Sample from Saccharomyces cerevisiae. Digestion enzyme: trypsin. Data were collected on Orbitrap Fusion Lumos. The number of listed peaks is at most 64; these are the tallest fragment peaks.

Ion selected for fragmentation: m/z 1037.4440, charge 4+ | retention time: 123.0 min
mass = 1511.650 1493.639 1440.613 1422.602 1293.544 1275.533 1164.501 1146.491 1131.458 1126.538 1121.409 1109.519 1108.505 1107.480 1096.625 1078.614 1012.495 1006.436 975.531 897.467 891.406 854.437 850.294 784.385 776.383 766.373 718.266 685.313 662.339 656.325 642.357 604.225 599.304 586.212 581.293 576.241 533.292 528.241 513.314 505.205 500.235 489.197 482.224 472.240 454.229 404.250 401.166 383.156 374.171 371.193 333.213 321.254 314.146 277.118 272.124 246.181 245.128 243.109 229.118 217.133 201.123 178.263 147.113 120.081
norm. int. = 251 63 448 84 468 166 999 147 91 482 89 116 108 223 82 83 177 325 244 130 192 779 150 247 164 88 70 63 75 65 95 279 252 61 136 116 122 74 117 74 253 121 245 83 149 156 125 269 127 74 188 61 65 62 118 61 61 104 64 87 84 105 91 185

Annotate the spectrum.
y11 1164.501, b12 1126.538, y12 1293.544, y13 1440.613, y9 1006.436, internal-PFEDD 604.225, b4-18 383.156, b5 500.235, b6 599.304, y14 1511.650, b9 784.385, b5-18 482.224, y10 1107.480, y8 891.406, y3 333.213, F immonium 120.081, b11 1012.495, y12-18 1275.533, y7 776.383, y4 404.250, y11-18 1146.491, b6-18 581.293, b10 897.467, internal-PFE 374.171, b4 401.166, y5 533.292, internal-PFED 489.197, internal-VGD 272.124, b12-17 1109.519, internal-NQ 243.109, y1 147.113, b9-18 766.373, internal-PF-28 217.133, a2 201.123, y13-18 1422.602, a5 472.240, y6 662.339, internal-VGDV 371.193, internal-DFNQ 505.205, b7 656.325, internal-NQA 314.146, b2 229.118, y14-18 1493.639, internal-FE 277.118, y2 246.181, internal-PF 245.128

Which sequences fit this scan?
EVGDVVGGALDNPFEDDMDGVDFNQAFEGTDDNEEASVK
Confidence: 99%
Next best: none in contention

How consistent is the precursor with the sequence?
The computed m/z is 1037.4434; the error is therefore +0.6 ppm.

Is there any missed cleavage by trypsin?
The peptide contains none.

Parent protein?
Condensin complex subunit 2 (BRN1, P38170), residues 580 to 618.

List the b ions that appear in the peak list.
b2, b4, b5, b6, b7, b9, b10, b11 and b12.